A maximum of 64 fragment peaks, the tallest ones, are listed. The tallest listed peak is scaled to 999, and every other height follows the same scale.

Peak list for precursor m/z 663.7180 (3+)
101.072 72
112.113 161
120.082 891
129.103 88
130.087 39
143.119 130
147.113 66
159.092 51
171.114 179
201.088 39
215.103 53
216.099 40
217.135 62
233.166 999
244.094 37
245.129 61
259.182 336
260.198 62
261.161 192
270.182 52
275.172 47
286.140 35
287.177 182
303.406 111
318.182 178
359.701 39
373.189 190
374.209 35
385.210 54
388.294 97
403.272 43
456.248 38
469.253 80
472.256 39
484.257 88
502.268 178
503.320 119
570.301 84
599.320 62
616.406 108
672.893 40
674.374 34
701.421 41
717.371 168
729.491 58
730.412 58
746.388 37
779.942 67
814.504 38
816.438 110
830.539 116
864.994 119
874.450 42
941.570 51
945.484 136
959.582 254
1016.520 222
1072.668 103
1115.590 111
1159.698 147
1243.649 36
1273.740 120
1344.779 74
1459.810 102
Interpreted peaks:
120.08	immonium F
129.10	y1-H2O
130.09	y1-NH3
143.12	internal IG-CO
147.11	y1
171.11	internal IG
215.10	internal VD
233.17	a2
260.20	y2
261.16	b2
270.18	internal GLV
286.14	internal VDA
318.18	b3
385.21	internal GLVD
388.29	y3
503.32	y4
616.41	y5
672.89	y12++
729.49	y6
730.41	y13++
779.94	y14++
830.54	y7
864.99	y16++
941.57	y8-H2O
959.58	y8
1072.67	y9
1159.70	y10
1273.74	y11
1344.78	y12
1459.81	y13
Match: FIGLVDANSIETLIDKLK
Est. probability: 0.99
Chemical formula: C91H153N21O28; Monoisotopic mass: 1988.1194 Da; Precursor mass error: +6.4 ppm; Bond coverage: 16 of 17; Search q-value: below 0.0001; Protein match: EG:132E8.3 protein (Dmel\CG3719, O76877); Protein positions: 136-153; Neutral mass: 1988.132 Da

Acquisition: The sample originates from Drosophila melanogaster. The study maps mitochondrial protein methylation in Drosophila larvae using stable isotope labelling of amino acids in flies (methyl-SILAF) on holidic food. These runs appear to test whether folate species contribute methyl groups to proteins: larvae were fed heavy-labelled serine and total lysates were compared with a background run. The sample was digested using trypsin. Peptide fragmentation: HCD.